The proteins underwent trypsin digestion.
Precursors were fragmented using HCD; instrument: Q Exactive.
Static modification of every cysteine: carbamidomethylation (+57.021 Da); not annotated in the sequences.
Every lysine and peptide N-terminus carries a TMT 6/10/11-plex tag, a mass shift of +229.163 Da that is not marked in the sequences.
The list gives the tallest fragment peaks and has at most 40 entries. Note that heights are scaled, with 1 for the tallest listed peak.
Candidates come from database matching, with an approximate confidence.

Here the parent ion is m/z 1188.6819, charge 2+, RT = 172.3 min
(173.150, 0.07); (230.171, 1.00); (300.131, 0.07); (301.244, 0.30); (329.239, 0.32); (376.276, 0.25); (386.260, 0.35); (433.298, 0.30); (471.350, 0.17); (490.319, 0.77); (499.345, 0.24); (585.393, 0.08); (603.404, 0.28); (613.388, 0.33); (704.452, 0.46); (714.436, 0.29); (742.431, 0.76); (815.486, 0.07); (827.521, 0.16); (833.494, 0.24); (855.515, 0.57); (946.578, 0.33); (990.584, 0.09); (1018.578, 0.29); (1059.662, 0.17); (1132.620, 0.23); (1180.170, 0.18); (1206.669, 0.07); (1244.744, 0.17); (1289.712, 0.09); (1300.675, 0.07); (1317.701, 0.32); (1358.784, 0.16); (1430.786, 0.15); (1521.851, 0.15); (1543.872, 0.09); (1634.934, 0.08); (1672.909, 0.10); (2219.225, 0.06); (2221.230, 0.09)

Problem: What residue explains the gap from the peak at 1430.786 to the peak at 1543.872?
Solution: Gap of 113.086 observed, consistent with residue mass 113.084 for leucine or isoleucine (L/I).

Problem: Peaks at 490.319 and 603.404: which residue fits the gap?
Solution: The distance between the peaks is 113.085, which fits the residue mass of leucine or isoleucine (L/I), 113.084.

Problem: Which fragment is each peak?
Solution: 376.276 is y1 +K, 433.298 is y2 +G, 490.319 is y3 +G, 603.404 is y4 +I, 704.452 is y5 +T, 833.494 is y6 +E, 946.578 is y7 +L, 1059.662 is y8 +I, 1244.744 is y10 +GQ, 1358.784 is y11 +N, 1521.851 is y12 +Y, 1634.934 is y13 +L, 329.239 is b1 +V, 386.260 is b2 +G, 499.345 is b3 +L, 613.388 is b4 +N, 742.431 is b5 +E, 855.515 is b6 +L, 1018.578 is b7 +Y, 1132.620 is b8 +N, 1317.701 is b10 +GQ, 1430.786 is b11 +I, 1543.872 is b12 +L, 1672.909 is b13 +E, 585.393 is y4-18, 815.486 is y6-18, 1300.675 is b10-17, 301.244 is a1, 471.350 is a3, 714.436 is a5, 827.521 is a6, 990.584 is a7, 1289.712 is a10, 1180.170 is precursor-17^2, 300.131 is internal NGQ, 230.171 is tag ion

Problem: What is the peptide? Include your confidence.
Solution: VGLNELYNGQILETIGGK 99%

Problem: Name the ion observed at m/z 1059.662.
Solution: The ion y8 accounts for m/z 1059.662: the last 8 residues (ILETIGGK), charge 1+.

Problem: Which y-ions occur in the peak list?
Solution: y1, y2, y3, y4, y5, y6, y7, y8, y10, y11, y12 and y13.

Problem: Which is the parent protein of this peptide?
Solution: Periostin (POSTN, Q15063), residues 438 to 455.

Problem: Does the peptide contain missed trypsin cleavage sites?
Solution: It has none.